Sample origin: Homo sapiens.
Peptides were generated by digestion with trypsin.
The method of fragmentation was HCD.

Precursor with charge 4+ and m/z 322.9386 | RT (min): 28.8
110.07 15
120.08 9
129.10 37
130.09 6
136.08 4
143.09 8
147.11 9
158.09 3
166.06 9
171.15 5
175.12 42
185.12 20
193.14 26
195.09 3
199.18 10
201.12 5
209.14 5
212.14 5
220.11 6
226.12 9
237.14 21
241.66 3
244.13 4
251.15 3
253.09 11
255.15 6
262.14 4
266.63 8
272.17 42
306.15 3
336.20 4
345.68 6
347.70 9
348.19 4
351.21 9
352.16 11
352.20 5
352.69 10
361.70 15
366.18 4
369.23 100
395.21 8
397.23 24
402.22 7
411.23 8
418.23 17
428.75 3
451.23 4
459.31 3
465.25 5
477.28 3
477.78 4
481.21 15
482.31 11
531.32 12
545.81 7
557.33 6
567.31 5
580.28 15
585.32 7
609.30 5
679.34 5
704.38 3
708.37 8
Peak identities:
Imm-H: 110.07
y1-NH3: 158.09
a2: 171.15
y1: 175.12
y3++: 185.12
internal VH-CO: 209.14
b4++: 226.12
internal VH: 237.14
y4++: 241.66
internal DK: 244.13
internal HD: 253.09
y2-NH3: 255.15
y2: 272.17
b3: 336.20
y3-H2O: 351.21
internal VHD: 352.16
y3-NH3: 352.20
internal HDL: 366.18
y3: 369.23
y10+++: 397.23
b4: 451.23
internal VHDL: 465.25
y8++: 477.28
internal HDLD: 481.21
y4: 482.31
y9++: 545.81
b6: 679.34
Suggested sequence: VVHDLDKLPPR
Certainty: almost certain, 99%
PTMs: none; Theoretical neutral mass: 1287.7299 Da; Error: -3.6 ppm; Bond coverage: 9 of 10; Protein: Mitochondrial inner membrane protein OXA1L (OXA1L, Q15070); Observed mass: 1287.725 Da